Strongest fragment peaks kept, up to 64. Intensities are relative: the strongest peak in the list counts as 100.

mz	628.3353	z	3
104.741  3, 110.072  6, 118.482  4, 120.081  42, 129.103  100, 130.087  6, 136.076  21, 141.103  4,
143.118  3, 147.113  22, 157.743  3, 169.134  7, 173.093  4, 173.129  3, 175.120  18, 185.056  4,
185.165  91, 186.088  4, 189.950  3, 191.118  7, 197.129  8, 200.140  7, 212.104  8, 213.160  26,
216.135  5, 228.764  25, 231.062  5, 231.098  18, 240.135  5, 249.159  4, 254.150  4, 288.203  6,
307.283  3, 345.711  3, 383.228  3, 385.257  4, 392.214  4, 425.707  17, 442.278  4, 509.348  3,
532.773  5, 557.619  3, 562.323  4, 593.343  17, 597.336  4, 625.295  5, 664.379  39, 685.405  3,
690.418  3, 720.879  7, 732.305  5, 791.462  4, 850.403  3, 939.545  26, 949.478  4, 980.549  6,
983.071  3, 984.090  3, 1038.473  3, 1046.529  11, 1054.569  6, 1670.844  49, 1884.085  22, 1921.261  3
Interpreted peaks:
175.120 → y1
288.203 → y2
593.343 → y5
664.379 → y6
939.545 → y8
1054.569 → y9
720.879 → y12(2+)
1670.844 → y14
557.619 → y14(3+)
213.160 → b2
185.165 → a2
200.140 → internal-KA
231.098 → internal-TE
120.081 → Imm-F
Candidates, best first: {"VITEEEKN(deam)FKAFASLR": "99%"}
Modifications: deamidation on N8
Chemical formula: C85H135N21O27
Theoretical neutral mass: 1881.9836 Da
Precursor mass error: +0.2 ppm
Share of listed intensity explained: 47%
Bond coverage: 8 of 15
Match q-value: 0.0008
Taxon: Mus musculus
Precursor neutral mass: 1881.984 Da
Order taken from the database: V1-I2, T3-E4, E5-K7, F9-K10, F12-S14

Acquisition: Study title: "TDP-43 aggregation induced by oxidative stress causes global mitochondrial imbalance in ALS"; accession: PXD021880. The origin of the sample is Mus musculus. The protein sample was treated with trypsin for digestion. The data come from Q Exactive HF. Note that fragments of known charge are reported as if singly charged.